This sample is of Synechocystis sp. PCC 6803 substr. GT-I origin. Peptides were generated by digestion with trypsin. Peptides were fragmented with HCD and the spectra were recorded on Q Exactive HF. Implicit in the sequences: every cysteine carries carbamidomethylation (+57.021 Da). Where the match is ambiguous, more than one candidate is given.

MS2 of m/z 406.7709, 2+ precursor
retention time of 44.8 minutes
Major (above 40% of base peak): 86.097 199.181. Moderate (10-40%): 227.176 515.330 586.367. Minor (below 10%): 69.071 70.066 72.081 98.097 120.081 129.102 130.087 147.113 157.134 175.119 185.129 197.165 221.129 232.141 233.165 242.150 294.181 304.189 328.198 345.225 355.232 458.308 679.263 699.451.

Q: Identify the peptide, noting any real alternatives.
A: ILAGLLGR
Confidence: secure, 99%

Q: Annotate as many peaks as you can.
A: 175.119 y1, 232.141 y2, 345.225 y3, 458.308 y4, 515.330 y5, 586.367 y6, 699.451 y7, 227.176 b2, 355.232 b4, 328.198 y3-NH3, 199.181 a2, 157.134 internal-LA-CO, 185.129 internal-LA, 242.150 internal-LAG, 86.097 immonium L/I

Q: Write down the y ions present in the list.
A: y1, y2, y3, y4, y5, y6 and y7.

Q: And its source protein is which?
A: HlyD family of secretion proteins (hlyD, P74175), residues 270 to 277.

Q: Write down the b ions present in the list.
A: b2 and b4.